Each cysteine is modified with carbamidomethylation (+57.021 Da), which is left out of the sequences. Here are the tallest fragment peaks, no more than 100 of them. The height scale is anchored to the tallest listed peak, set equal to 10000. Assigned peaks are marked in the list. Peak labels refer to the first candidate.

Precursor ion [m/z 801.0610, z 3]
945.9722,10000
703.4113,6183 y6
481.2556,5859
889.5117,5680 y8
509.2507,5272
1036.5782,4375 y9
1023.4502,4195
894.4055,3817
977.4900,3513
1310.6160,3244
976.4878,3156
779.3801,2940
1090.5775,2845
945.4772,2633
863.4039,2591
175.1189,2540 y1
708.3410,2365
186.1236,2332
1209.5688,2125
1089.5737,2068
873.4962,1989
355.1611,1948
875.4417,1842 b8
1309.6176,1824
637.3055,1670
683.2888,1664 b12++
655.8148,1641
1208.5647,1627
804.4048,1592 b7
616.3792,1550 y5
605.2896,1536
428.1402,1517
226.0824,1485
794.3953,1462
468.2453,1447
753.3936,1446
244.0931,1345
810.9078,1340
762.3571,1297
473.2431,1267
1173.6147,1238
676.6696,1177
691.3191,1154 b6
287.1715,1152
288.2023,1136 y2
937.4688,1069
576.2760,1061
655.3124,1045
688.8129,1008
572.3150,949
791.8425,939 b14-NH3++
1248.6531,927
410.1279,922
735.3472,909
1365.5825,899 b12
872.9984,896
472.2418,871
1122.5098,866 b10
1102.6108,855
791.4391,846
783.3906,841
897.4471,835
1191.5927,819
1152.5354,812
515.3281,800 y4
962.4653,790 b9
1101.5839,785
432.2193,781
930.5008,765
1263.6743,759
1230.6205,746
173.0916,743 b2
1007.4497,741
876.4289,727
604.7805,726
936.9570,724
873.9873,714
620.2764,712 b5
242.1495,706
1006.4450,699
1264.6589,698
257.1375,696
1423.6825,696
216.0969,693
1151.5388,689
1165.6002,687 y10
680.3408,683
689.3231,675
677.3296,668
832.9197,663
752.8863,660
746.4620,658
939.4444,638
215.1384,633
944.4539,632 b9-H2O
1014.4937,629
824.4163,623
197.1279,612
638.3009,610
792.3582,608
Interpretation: TAYFHALASCNEFSVSTQVLR
Estimated confidence: confident
Alternative assignments: none in contention
Elemental formula: C106H161N29O33S
Calculated mass: 2400.1532 Da
Precursor mass error: +3.3 ppm
Share of listed intensity explained: 22%
Protein match: Yellow-c (PSYICH_LOCUS15065, A0A9P0D719)
Protein positions: 263-283
Precursor neutral mass: 2400.161 Da
Residues the ladder does not order: T1-A2, Y3-H5, S14-V15, Q18-V19

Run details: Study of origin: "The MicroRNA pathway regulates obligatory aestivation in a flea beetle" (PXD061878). The specimen is from Psylliodes chrysocephalus. The sample: material: whole body, adult females (pool of 4). Digestion enzyme: trypsin. Spectra were acquired by HCD fragmentation; the instrument was Q Exactive.